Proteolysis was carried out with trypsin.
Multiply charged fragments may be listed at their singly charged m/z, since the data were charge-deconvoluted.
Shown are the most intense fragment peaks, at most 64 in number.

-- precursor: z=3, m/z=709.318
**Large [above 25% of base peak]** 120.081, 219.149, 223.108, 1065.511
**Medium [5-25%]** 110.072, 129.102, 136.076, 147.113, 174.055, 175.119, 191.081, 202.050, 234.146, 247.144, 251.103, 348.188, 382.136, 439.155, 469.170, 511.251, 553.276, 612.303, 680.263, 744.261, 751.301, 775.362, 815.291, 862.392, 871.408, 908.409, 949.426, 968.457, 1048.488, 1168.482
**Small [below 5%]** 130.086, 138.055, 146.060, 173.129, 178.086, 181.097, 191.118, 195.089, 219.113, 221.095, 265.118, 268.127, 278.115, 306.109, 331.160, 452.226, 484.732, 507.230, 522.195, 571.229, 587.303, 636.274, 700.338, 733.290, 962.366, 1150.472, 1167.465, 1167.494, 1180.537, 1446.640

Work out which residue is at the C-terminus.
Arginine, R.

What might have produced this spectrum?
VFAGTM[+15.9949]GHEDPPGNFTYNR [99%]

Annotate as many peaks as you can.
110.07 [imm(H)], 120.08 [imm(F)], 136.08 [imm(Y)], 175.12 [y1], 191.12 [int. FA-CO], 195.09 [int. GH], 219.11 [int. FA], 219.15 [a2], 247.14 [b2], 265.12 [int. TY], 278.12 [int. YN], 306.11 [int. GTM[+15.9949]], 382.14 [int. HED], 439.16 [int. GHED], 452.23 [y3], 484.73 [y8 2+], 553.28 [y4], 700.34 [y5], 871.41 [y7], 968.46 [y8], 1048.49 [y9-NH3], 1065.51 [y9], 1180.54 [y10], 1446.64 [y12]

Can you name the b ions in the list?
b2.